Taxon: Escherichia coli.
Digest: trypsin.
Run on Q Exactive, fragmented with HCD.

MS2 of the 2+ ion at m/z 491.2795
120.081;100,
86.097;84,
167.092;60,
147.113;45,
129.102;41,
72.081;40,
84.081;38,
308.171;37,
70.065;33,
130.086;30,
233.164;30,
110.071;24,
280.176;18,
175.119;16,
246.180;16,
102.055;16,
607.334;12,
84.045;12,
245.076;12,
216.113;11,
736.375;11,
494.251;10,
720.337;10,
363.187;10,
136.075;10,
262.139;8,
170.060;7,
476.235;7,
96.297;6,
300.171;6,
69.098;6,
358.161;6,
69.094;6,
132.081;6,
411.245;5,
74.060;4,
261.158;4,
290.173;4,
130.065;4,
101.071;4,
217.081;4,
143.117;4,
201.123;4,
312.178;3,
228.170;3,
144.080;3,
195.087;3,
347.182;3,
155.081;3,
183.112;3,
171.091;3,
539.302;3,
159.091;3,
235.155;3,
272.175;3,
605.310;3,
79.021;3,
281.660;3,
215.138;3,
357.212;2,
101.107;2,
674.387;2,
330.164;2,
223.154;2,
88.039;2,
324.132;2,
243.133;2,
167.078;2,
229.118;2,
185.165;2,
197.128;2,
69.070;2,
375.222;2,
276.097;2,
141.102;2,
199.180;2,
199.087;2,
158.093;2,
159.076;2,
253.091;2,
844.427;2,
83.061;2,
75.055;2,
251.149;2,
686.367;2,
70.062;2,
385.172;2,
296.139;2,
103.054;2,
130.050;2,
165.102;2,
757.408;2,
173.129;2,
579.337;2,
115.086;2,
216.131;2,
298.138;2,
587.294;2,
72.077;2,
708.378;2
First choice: [+57.0215]-HLWLEVK (55%); H[+57.0215]LWLEVK (30%)
The fragments leave the site open.
Taxon: Escherichia coli; Measured neutral mass: 980.544 Da
Assignments, assuming the first: {"imm(V)": 72.081, "imm(E-H2O)": 84.045, "imm(K-NH3)": 84.081, "imm(L/I)": 86.097, "imm(K)": 101.107, "imm(E)": 102.055, "imm(H)": 110.071, "y1-H2O": 129.102, "y1-NH3": 130.086, "y1": 147.113, "imm(W)": 159.091, "a1": 167.092, "b1": 195.087, "EV-CO internal": 201.123, "LE-CO internal": 215.138, "y2-H2O": 228.170, "EV internal": 229.118, "LE internal": 243.133, "y2": 246.180, "LW-CO internal": 272.175, "a2": 280.176, "LW internal": 300.171, "b2": 308.171, "y3-H2O": 357.212, "y3": 375.222, "b3-H2O": 476.235, "b3": 494.251, "a4": 579.337, "b4": 607.334, "y5": 674.387, "a5": 708.378, "b5": 736.375}